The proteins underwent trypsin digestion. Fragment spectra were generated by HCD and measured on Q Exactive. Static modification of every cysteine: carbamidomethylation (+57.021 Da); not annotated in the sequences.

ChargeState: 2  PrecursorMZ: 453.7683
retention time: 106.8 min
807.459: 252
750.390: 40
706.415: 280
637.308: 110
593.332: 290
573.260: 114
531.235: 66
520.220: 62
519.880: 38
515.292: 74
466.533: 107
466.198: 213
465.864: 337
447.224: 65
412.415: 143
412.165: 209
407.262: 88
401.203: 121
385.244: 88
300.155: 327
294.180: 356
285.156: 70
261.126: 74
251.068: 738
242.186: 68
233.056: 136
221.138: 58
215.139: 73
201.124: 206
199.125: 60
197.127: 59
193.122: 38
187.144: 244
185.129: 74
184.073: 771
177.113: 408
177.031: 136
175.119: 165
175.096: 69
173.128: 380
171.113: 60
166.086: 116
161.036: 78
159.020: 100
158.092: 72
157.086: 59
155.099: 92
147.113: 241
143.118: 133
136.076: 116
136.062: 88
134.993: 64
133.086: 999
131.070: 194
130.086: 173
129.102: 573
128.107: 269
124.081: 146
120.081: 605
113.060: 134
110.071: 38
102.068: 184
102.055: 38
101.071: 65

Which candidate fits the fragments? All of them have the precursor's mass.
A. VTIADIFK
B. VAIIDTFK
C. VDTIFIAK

Best fit: A
Count the b and y ions that match: 8 for A, 4 for B and 2 for C.

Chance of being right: 0.99
Peak annotations: y1 (147.11), y2 (294.18), y3 (407.26), y5 (593.33), y6 (706.42), y7 (807.46), b2 (201.12), b4 (385.24), y1-H2O (129.10), y1-NH3 (130.09), a2 (173.13), internal IAD (300.16), internal TIAD (401.20), internal ADIF (447.22), immonium F (120.08)